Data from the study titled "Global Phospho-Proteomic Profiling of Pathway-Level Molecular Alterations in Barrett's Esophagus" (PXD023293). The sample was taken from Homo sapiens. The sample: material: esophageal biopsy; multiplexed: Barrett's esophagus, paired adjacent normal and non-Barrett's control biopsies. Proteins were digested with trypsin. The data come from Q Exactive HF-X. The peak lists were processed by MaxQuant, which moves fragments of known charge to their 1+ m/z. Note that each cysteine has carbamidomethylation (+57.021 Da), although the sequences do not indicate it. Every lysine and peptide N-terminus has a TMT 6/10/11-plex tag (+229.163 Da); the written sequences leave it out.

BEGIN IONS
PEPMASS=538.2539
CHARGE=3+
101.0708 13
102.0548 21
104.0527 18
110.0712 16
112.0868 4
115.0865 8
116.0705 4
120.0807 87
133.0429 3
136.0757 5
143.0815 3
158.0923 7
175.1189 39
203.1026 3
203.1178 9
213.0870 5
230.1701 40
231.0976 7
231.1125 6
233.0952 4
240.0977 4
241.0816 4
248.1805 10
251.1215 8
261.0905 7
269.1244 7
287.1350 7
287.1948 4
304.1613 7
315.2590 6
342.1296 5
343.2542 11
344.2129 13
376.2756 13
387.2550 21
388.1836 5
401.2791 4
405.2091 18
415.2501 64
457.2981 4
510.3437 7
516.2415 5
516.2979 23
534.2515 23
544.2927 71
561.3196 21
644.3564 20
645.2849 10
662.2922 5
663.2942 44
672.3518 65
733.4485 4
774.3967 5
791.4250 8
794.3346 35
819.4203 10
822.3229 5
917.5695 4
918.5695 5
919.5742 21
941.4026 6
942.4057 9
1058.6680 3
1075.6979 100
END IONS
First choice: GGAEQFMEETER - 0.99
Modified residues: only the fixed ones | Chemical formula: C64[13C]4H106N17[15N]O25S | Theoretical neutral mass: 1611.7402 Da | Error: -0.2 ppm | Matched intensity: 69% | Protein match: T-complex protein 1 subunit eta (CCT7, Q99832) | Location: 376-387
Explained peaks: imm. F 120.08 | b(4) 544.29 | b(5) 672.35 | b(3) 415.25 | y(5) 663.29 | whole tag 230.17 | y(1) 175.12 | y(6) 794.33 | a(4) 516.30 | y(4) 534.25 | imm. E 102.05 | a(3) 387.26 | a(5) 644.36 | y(3) 405.21 | imm. M 104.05 | b(2) 344.21 | imm. Q 101.07 | y(5)-H2O 645.28 | b(6) 819.42 | a(6) 791.43 | int(ME) 261.09 | int(ET) 231.10 | y(1)-NH3 158.09 | y(2)-NH3 287.14 | y(2) 304.16 | y(7) 941.40 | y(4)-H2O 516.24 | int(ET-H2O) 213.09 | y(3)-NH3 388.18 | int(ME-CO) 233.10 | b(1) 287.19 | imm. R-NH3 112.09 | int(ET-CO) 203.10